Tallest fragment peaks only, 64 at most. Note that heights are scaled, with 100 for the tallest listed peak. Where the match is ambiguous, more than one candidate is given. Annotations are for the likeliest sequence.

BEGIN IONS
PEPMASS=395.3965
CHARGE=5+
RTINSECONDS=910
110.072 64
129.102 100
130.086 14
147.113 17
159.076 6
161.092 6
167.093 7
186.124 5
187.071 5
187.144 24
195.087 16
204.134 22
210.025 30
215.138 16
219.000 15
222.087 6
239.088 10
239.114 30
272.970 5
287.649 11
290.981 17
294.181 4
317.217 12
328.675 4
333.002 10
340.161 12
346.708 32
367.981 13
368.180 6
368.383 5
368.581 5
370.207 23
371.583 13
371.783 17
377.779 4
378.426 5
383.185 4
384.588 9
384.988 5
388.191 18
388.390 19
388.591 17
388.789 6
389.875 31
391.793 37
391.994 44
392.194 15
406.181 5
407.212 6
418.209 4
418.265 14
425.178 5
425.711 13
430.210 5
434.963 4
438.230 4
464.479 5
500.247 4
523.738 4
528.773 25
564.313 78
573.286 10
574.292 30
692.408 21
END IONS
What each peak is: 147.11 [y1]; 204.13 [y2]; 317.22 [y3]; 418.27 [y4]; 370.21 [y7 2+]; 239.11 [b2]; 425.18 [b4]; 523.74 [b10 2+]; 129.10 [y1-H2O]; 130.09 [y1-NH3]; 186.12 [y2-H2O]; 391.79 [prec-H2O 5+]; 391.99 [prec-NH3 5+]; 110.07 [imm(H)]; 392.19 [prec-NH3 5+ 13C]
Putative peptide: THGESDKGPHTSPSHTLGK
Reliability: fairly confident
Alternative assignments: -
Modifications: none
Molecular formula: C82H129N27O30
Share of listed intensity explained: 39%
Precursor neutral mass: 1971.946 Da

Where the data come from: The sample is from Homo sapiens. Conditions of this sample: strain: HUVEC; material: endothelial cell lysate immunoprecipitate; genotype: wild-type p130Cas overexpression; treatment: VEGF; time: 60 min; extract: p130Cas IP; method: nanoLC-MS/MS Q Exactive, label-free DDA. The digestion used trypsin. Method used for fragmentation: HCD.